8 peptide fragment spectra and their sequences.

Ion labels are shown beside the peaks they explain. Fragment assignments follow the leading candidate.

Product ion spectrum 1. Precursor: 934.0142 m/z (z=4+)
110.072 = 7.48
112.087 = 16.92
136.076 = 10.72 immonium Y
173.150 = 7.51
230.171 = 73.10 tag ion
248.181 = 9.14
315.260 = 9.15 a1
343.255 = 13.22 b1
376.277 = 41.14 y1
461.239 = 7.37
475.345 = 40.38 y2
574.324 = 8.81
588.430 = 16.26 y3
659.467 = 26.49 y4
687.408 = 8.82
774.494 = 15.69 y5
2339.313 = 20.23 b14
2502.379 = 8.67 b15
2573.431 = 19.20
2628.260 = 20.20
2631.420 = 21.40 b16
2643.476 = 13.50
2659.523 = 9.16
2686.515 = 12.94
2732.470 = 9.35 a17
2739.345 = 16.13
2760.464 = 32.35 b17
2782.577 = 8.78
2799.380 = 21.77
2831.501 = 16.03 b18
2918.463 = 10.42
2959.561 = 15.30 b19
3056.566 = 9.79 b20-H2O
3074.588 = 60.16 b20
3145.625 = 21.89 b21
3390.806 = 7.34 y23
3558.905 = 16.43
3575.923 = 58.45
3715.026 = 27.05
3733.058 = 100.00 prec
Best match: [TMT6plex]-LTSLNEEYTK[TMT6plex]NK[TMT6plex]TEYEEAQDAIVK[TMT6plex]
Estimated probability: 0.90

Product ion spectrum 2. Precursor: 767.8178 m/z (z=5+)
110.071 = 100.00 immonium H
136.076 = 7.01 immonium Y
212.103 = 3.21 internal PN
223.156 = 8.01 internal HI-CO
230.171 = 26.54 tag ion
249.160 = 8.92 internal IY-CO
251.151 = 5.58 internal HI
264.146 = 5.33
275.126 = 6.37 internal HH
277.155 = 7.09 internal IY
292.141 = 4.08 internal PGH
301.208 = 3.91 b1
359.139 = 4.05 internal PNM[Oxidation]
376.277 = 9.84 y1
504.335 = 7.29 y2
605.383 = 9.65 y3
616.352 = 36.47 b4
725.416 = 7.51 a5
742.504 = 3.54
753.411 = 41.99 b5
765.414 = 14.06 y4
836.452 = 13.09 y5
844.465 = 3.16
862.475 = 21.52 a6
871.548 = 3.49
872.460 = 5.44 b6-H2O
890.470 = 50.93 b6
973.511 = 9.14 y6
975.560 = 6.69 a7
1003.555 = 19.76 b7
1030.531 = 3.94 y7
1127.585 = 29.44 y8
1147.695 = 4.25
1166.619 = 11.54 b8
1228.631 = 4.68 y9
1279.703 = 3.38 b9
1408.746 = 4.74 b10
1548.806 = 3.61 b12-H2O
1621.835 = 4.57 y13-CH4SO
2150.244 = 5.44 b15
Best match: [TMT6plex]-ALSDHHIYLEGTLLK[TMT6plex]PNM[Oxidation]VTPGHAC[Carbamidomethyl]TQK[TMT6plex]
Estimated probability: 0.99

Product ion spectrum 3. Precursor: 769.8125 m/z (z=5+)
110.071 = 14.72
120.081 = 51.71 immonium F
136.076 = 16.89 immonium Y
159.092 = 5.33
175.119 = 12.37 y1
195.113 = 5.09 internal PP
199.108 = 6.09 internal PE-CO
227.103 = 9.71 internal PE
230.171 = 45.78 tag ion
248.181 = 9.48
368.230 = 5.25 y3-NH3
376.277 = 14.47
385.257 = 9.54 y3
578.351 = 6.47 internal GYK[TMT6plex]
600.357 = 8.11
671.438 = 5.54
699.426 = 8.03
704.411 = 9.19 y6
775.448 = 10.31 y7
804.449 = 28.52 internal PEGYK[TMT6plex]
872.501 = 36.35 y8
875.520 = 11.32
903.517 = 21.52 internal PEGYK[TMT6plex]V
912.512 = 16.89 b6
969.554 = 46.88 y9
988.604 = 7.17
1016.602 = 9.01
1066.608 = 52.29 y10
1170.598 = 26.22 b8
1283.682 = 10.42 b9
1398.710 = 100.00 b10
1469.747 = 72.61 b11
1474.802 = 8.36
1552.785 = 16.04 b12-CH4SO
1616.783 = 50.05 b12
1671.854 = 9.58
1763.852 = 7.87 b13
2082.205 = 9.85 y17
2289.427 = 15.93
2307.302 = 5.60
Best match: [TMT6plex]-NRPLSDEELDAM[Oxidation]FPEGYK[TMT6plex]VLPPPAGYVPIR
Estimated probability: 0.99

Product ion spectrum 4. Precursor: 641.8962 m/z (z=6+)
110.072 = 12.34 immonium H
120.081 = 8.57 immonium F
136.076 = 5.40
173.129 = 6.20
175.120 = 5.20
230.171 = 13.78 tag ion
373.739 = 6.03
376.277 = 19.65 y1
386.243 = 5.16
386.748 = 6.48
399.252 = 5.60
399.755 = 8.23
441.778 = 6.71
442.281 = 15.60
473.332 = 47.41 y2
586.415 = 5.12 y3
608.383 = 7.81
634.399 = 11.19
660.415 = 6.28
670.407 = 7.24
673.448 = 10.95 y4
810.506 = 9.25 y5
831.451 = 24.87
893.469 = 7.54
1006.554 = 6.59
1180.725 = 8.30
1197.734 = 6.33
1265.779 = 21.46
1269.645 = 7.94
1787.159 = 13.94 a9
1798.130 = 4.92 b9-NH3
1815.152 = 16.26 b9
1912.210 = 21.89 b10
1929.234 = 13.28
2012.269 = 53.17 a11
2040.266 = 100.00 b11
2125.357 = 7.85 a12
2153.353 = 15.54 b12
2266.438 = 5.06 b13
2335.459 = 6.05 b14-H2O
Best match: [TMT6plex]-K[TMT6plex]VK[TMT6plex]EERPLFPQILSSIELLQHSLPK[TMT6plex]
Estimated probability: 0.90

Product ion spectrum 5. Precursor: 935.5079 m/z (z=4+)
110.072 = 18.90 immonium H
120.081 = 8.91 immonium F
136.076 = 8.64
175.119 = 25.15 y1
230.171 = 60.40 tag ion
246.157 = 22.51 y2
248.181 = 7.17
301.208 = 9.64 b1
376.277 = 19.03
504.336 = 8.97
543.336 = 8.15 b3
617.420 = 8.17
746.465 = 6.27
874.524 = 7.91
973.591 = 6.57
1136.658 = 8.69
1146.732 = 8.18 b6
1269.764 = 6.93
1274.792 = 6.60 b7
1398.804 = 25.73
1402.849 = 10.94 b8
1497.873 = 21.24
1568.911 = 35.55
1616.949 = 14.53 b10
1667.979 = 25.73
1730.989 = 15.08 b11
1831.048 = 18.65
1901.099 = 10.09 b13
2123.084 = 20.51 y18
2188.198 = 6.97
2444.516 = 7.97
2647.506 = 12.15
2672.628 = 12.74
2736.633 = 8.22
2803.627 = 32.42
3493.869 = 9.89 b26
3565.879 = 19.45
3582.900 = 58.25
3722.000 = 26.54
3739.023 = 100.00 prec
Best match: [TMT6plex]-ALEVFK[TMT6plex]QQVDNVAQC[Carbamidomethyl]HIQLAQSLREEAR
Estimated probability: 0.90

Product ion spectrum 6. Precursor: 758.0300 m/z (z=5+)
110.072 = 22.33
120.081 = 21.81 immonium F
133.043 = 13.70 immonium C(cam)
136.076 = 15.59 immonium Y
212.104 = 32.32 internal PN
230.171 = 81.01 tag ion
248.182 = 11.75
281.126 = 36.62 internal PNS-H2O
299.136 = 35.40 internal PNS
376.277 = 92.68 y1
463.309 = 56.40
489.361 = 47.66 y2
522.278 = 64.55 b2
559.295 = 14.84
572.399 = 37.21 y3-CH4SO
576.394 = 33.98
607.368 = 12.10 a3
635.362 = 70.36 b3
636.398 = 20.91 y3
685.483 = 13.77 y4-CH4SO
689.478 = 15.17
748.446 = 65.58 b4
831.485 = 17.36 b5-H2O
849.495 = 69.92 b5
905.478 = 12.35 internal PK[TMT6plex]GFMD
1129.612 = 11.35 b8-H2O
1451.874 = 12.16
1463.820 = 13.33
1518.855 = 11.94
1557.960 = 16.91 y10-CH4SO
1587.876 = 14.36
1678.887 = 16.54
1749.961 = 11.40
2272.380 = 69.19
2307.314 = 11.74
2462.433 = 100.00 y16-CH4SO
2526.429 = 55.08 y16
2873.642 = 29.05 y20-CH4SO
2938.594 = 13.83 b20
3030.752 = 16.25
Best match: [TMT6plex]-YEILTPNSIPK[TMT6plex]GFMDGK[TMT6plex]QAC[Carbamidomethyl]VLM[Oxidation]IK[TMT6plex]
Estimated probability: 0.90

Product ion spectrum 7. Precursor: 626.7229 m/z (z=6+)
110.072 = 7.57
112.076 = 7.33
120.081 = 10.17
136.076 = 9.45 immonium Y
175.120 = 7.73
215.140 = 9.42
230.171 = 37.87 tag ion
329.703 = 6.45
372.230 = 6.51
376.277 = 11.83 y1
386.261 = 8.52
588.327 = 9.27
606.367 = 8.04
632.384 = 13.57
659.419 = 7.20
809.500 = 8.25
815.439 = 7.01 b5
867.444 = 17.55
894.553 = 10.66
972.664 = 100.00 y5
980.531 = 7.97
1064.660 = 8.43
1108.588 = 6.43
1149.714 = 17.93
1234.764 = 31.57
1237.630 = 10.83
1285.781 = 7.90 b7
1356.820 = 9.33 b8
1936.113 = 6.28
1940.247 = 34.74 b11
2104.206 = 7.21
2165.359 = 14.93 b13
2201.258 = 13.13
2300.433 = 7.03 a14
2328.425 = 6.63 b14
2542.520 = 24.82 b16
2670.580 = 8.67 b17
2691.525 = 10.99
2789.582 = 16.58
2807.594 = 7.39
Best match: [TMT6plex]-ILEDDLK[TMT6plex]AIIK[TMT6plex]PQYVDQIPK[TMT6plex]AAK[TMT6plex]
Estimated probability: 0.90

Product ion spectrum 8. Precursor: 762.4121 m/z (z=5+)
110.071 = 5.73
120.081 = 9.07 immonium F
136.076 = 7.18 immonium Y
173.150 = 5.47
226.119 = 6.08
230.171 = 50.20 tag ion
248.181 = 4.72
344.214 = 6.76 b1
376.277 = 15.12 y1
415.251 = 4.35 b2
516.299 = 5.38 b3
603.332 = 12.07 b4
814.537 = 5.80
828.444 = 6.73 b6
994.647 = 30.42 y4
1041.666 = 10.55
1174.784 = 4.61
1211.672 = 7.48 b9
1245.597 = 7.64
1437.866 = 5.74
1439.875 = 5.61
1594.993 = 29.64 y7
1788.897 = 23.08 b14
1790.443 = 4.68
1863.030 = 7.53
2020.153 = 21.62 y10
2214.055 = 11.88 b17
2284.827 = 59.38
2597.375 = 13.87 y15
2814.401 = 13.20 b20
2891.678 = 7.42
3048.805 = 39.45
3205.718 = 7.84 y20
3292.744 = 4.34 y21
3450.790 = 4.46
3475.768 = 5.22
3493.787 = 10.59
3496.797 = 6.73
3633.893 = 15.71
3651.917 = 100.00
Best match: [TMT6plex]-NATSPQVQRPSFMDYFDK[TMT6plex]QDFK[TMT6plex]NK[TMT6plex]
Estimated probability: 0.90

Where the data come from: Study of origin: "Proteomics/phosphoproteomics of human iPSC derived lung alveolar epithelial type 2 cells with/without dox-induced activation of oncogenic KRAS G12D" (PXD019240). The origin of the sample is Homo sapiens. Digestion enzyme: trypsin. These spectra were measured on Q Exactive HF-X. Fragment peaks have been charge-reduced to 1+ wherever their charge could be determined.